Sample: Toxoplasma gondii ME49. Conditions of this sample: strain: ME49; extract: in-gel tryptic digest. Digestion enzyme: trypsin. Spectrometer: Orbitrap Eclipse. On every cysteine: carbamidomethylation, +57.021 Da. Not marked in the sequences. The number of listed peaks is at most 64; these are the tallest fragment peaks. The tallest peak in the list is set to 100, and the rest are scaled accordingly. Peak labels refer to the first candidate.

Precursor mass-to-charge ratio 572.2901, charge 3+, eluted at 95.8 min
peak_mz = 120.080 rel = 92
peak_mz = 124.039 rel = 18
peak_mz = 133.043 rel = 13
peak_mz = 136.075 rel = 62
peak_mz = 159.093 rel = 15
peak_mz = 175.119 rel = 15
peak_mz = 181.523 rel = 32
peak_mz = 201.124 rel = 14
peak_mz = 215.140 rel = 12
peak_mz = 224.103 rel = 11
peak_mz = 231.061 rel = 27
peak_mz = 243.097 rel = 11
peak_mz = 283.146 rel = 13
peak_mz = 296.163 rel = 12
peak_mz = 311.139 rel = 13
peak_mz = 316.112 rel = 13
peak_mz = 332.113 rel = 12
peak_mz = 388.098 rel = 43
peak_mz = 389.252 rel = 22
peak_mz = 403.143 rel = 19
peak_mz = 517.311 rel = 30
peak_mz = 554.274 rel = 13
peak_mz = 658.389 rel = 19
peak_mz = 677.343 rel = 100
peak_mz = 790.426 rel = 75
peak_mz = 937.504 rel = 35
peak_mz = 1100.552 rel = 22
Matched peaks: 175.12 [y1 +R] | 389.25 [y3 +TL] | 517.31 [y4 +Q] | 677.34 [y5 +C] | 790.43 [y6 +L] | 937.50 [y7 +F] | 1100.55 [y8 +Y] | 201.12 [b2 +LS] | 215.14 [int(TL)] | 283.15 [int(YF-CO)] | 311.14 [int(YF)] | 332.11 [int(SDE)] | 120.08 [F immonium] | 133.04 [C(cam) immonium] | 136.08 [Y immonium]
First choice: LSDEAVYFLCQTLR, probability 0.99
Elemental formula: C76H119N19O24S | Precursor mass error: +5.2 ppm | Bond coverage: 8 of 13 | Protein match: Transportin-3 (TGME49_264830, S8GH49) | Order not fixed by the main ion series: L1-S2, D3-V6, T12-L13